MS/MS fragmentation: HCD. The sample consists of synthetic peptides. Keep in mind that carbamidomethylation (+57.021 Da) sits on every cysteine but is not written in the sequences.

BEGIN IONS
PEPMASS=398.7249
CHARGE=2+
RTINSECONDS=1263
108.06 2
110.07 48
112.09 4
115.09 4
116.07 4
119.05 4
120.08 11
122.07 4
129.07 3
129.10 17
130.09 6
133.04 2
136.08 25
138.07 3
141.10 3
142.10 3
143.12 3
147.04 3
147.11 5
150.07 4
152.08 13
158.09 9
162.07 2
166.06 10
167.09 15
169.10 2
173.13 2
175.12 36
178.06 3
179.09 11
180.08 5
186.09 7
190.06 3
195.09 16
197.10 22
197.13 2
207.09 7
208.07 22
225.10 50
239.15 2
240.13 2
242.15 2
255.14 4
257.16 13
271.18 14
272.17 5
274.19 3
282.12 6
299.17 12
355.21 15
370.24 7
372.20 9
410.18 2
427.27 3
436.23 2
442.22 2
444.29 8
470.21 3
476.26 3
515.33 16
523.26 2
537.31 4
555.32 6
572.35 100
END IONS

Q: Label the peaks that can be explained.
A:
ion	m/z
y1	175.12
y2	274.19
y4	444.29
y5	515.33
y6	572.35
y7(2+)	355.21
b2	225.10
b3	282.12
b5	410.18
b6	523.26
y1-NH3	158.09
y2-NH3	257.16
y3-NH3	370.24
y4-NH3	427.27
y6-NH3	555.32
b2-H2O	207.09
a2	197.10
internal GA	129.07
internal HG-CO	167.09
internal GAG	186.09
internal HG	195.09
internal AGL	242.15
internal GAGL	299.17
immonium H	110.07
immonium R-NH3	112.09

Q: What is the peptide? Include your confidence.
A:
- SHGAGLVR, probability 99%

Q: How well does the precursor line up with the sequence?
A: The mass error is +0.1 ppm, as the calculated m/z is 398.7248.

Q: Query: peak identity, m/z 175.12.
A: The peak at m/z 175.12 is y1: the last residue (R), charge 1+.

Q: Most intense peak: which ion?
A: The ion observed at m/z 572.35 is y6. It represents the last 6 residues (GAGLVR), charge 1+.

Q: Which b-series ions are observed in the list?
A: b2, b3, b5 and b6.